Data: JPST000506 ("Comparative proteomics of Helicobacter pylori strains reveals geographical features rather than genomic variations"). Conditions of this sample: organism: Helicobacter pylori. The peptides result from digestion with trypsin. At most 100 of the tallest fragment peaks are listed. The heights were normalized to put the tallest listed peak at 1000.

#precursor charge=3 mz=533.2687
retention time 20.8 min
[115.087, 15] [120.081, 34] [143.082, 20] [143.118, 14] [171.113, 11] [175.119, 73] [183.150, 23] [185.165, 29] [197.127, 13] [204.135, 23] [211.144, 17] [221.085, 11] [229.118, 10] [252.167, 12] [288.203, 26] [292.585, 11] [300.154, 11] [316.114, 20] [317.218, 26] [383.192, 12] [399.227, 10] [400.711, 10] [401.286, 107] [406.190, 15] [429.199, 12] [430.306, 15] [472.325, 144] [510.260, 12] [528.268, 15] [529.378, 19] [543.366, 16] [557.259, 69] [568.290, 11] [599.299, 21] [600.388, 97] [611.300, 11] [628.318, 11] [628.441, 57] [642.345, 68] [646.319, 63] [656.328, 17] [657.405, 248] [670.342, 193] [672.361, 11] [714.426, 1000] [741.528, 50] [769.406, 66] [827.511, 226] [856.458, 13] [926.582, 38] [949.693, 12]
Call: VASRC[Carbamidomethyl]GGTLPGFGYR
How sure: low
Precursor neutral mass: 1596.784 Da
Labelled peaks: 120.081 = immonium F; 143.118 = a2; 171.113 = b2; 175.119 = y1; 300.154 = y5^2+; 557.259 = b5-NH3; 599.299 = y5